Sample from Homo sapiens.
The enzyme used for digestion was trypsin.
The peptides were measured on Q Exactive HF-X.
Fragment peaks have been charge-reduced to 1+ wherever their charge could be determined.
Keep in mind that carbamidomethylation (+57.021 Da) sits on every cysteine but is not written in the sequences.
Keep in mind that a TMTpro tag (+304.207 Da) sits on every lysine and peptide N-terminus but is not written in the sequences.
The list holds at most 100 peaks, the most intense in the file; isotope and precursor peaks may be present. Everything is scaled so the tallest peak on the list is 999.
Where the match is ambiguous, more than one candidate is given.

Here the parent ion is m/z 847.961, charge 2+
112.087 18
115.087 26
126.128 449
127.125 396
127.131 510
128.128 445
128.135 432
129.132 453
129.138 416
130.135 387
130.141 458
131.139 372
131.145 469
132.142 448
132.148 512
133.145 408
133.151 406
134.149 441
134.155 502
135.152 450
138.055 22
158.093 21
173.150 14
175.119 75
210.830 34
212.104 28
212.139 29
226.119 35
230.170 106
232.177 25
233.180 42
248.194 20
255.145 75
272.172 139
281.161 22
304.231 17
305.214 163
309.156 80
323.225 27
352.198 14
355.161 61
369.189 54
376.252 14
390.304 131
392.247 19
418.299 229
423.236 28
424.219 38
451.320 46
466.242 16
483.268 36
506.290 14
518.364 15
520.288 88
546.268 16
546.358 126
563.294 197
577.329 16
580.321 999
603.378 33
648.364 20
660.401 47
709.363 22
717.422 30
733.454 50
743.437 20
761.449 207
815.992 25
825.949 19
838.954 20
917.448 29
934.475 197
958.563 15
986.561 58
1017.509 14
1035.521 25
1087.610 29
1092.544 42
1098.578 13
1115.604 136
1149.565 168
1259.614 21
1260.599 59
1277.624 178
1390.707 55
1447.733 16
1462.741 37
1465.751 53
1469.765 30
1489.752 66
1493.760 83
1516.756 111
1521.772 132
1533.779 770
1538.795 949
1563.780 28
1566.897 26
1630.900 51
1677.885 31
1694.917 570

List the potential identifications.
1. LQGGTPQEPPNPR | 99%

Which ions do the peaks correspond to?
y1+ +R (175.119), y2+ +P (272.172), y4+ +PN (483.268), y5+ +P (580.321), y6+ +E (709.363), y8+ +PQ (934.475), y9+ +T (1035.521), y10+ +G (1092.544), y11+ +G (1149.565), y12+ +Q (1277.624), b1+ +L (418.299), b2+ +Q (546.358), b3+ +G (603.378), b4+ +G (660.401), b5+ +T (761.449), b7+ +PQ (986.561), b8+ +E (1115.604), y1-NH3+ (158.093), y2-NH3+ (255.145), y3-NH3+ (369.189), y4-NH3+ (466.242), y5-NH3+ (563.294), y8-NH3+ (917.448), y9-H2O+ (1017.509), y12-H2O+ (1259.614), y12-NH3+ (1260.599), b5-H2O+ (743.437), b8-NH3+ (1098.578), a1+ (390.304), a2+ (518.364), a5+ (733.454), a7+ (958.563), a8+ (1087.610), parent-H2O++ (838.954), parent+ (1694.917), internal-PN (212.104), internal-PQ (226.119), internal-PPN (309.156), internal-PQE (355.161), imm R-NH3 (112.087), tag ion (305.214), tag reporter (126.128), tag reporter (127.125), tag reporter (127.131), tag reporter (128.128), tag reporter (128.135), tag reporter (129.132), tag reporter (129.138), tag reporter (130.135), tag reporter (130.141), tag reporter (131.139), tag reporter (131.145), tag reporter (132.142), tag reporter (132.148), tag reporter (133.145), tag reporter (133.151), tag reporter (134.149), tag reporter (134.155), tag reporter (135.152)

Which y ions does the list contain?
y1, y2, y4, y5, y6, y8, y9, y10, y11 and y12.

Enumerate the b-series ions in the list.
b1, b2, b3, b4, b5, b7 and b8.